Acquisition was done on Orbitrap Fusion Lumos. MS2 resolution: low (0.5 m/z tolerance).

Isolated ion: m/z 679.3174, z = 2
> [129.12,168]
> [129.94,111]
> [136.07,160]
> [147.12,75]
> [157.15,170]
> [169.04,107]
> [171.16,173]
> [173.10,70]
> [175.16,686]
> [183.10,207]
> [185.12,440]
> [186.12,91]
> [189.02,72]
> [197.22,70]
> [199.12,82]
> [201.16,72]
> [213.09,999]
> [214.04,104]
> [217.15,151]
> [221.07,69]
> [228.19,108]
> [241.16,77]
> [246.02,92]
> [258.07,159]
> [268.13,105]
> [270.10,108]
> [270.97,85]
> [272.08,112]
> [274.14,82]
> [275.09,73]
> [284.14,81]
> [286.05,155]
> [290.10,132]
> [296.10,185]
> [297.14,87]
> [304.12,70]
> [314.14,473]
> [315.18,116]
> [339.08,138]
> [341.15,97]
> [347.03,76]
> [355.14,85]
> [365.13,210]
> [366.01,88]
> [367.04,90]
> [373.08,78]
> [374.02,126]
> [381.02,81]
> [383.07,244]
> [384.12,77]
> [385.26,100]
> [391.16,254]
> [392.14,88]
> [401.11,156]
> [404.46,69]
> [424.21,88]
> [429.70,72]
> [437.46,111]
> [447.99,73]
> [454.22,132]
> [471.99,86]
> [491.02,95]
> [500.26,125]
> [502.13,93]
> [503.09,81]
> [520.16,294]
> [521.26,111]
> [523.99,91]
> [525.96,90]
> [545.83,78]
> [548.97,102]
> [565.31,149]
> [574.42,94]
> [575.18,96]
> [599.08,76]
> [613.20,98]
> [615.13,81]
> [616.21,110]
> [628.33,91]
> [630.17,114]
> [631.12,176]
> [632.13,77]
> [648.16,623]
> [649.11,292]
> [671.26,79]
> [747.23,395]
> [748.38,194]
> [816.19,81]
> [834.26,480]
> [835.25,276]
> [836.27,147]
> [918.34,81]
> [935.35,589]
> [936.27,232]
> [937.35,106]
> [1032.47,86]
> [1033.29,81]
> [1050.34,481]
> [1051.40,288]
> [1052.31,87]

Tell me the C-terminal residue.
R, arginine.

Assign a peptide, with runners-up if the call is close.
{"(-nh3)-QVPDTSVQETDR": "near certain"}

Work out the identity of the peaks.
y1+ = 175.16; a2+ = 183.10; y2-H2O+ = 272.08; b3-H2O+ or y2+ = 290.10; y3-H2O+ = 373.08; y3-NH3+ or y6++ = 374.02; y3+ = 391.16; y3+ isotope = 392.14; y4-H2O+ = 502.13; y4+ = 520.16; y4+ isotope = 521.26; b5+ = 523.99; y5-H2O+ = 630.17; y5-NH3+ = 631.12; y5-NH3+ isotope = 632.13; y5+ = 648.16; y5+ isotope = 649.11; y6+ = 747.23; y6+ isotope = 748.38; y7+ = 834.26; y7+ isotope = 835.25; y8-NH3+ = 918.34; y8+ = 935.35; y8+ isotope = 936.27; y9+ = 1050.34

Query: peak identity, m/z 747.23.
That peak, m/z 747.23, is y6+: the last 6 residues (VQETDR), charge 1+.